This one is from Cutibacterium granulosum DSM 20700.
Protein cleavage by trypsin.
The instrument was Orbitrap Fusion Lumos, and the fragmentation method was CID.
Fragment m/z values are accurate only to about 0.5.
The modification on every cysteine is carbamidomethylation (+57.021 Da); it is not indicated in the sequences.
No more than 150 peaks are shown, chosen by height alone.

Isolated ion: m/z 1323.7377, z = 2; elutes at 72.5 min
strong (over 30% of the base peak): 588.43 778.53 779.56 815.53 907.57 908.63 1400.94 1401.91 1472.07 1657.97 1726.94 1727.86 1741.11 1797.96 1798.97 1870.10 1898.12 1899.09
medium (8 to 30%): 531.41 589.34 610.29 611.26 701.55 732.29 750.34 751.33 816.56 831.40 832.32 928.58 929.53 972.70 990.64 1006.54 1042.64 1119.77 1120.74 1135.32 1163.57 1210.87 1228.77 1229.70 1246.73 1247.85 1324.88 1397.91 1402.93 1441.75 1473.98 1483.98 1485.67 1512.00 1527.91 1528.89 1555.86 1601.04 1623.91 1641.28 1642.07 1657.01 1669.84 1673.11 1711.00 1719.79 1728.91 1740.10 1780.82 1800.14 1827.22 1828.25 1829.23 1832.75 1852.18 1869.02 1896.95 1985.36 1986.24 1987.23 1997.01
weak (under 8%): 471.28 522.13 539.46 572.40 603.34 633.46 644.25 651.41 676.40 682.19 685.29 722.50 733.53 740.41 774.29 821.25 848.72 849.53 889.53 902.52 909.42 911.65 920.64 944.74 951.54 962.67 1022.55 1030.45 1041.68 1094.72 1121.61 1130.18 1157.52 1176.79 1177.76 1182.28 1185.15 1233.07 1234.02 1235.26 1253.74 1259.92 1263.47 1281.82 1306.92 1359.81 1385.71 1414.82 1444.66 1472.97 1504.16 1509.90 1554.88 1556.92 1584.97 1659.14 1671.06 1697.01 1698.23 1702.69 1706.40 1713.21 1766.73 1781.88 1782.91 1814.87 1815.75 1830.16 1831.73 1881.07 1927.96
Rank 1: TFSGLGVSAGIGQAPALLVEPAPGLPAR (highly likely)
PTMs: none; Formula: C120H196N32O35; Precursor mass error: +2.6 ppm; Intensity explained: 34%; Bond coverage: 11 of 27; Order taken from the database: T1-G6, V7-S8, G10-I11, G12-Q13, P15-A16, P21-R28
Interpreted peaks: y8 778.53; y8 iso1 779.56; a10 849.53; y9-H2O 889.53; y9 907.57; y9 iso1 908.63; a11 962.67; b11 990.64; y10 1006.54; y22 2+ 1042.64; y11 1119.77; b14-H2O 1228.77; b14 1246.73; y14 1400.94; y14 iso1 1401.91; b16 1414.82; y15 1472.07; y15 iso1 1472.97; b17-H2O 1509.90; b17 1527.91; b17 iso1 1528.89; b18-NH3 1623.91; y17 1657.01; b19 1740.10; y19 1827.22; b20 1869.02; y20-NH3 1881.07; y20 1898.12; y20 iso1 1899.09